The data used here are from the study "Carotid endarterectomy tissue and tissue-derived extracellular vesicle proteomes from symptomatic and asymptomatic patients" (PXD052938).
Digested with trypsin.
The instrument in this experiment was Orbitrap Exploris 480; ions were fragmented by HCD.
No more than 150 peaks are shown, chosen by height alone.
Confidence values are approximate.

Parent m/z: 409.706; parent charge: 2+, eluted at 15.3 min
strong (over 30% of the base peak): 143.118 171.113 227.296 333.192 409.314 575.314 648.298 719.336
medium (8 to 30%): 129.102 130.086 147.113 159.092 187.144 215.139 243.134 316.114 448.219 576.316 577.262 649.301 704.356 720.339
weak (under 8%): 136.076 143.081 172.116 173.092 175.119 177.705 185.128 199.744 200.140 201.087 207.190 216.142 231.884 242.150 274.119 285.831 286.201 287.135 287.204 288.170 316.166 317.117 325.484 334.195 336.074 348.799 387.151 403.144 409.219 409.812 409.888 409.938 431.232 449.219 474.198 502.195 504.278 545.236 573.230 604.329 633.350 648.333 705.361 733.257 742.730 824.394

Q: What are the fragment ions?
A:
147.113 y1
333.192 y2
448.219 y3
577.262 y4
648.298 y5
719.336 y6
171.113 b2
242.150 b3
129.102 y1-H2O
130.086 y1-NH3
316.166 y2-NH3
143.118 a2
143.081 int(AA)
173.092 int(AE-CO)
201.087 int(AE)
316.114 int(AED)
387.151 int(AAED)
502.195 int(AEDW)
159.092 imm(W)
172.116 b2 M+1
317.117 int(AED) M+1
334.195 y2 M+1
449.219 y3 M+1
649.301 y5 M+1
720.339 y6 M+1

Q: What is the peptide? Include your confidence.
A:
* VAAEDWK (0.99)